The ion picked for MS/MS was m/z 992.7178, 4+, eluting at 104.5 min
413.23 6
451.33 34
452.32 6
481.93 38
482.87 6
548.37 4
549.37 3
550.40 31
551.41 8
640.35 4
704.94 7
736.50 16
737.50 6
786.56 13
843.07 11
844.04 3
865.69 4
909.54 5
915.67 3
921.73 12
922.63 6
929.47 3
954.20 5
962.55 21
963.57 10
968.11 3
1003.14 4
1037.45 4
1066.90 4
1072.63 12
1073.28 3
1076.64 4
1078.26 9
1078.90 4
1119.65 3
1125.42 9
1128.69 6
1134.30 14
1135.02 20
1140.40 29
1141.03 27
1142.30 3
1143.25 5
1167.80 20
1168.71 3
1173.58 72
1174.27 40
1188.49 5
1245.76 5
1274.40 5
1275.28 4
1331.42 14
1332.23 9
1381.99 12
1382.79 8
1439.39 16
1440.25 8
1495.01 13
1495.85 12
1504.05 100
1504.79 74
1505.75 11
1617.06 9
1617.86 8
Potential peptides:
* [TMTpro]-NADGFIDLEEYIGDMYSHDGNTDEPEWVK[TMTpro] (confident, 99%)
Elemental formula: C163[13C]14H257N37[15N]4O60S
Calculated monoisotopic mass: 3966.8391 Da
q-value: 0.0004
Protein match: Calumenin (CALU, O43852)
Location: 203-231
Precursor neutral mass: 3966.842 Da
Fragment ions: 451.33 = y1 | 452.32 = y1 M+1 | 481.93 = y5²⁺ | 550.40 = y2 | 551.41 = y2 M+1 | 736.50 = y3 | 737.50 = y3 M+1 | 786.56 = b11²⁺ | 843.07 = b12²⁺ | 865.69 = y4 | 909.54 = y13²⁺ | 962.55 = y5 | 963.57 = y5 M+1 | 1037.45 = b7 | 1119.65 = b17²⁺ | 1245.76 = b19²⁺ | 1274.40 = b20²⁺ | 1331.42 = b21²⁺ | 1381.99 = b22²⁺ | 1439.39 = b23²⁺ | 1495.01 = b24-H2O²⁺ or b24-NH3²⁺ | 1504.05 = b24²⁺ | 1617.06 = b26²⁺

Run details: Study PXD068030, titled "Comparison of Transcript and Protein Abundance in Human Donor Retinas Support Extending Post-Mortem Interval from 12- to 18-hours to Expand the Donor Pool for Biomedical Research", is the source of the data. Sample origin: Homo sapiens. The sample: material: retina (macular punch inferior to fovea); mixed in multiplex: post-mortem interval 12 h and 18 h, 7 donors; fraction: high pH fraction 22% acetonitrile. The digestion used trypsin. Fragment spectra were generated by CID and measured on Orbitrap Eclipse. Low-resolution MS/MS; allow 0.5 m/z on fragment masses.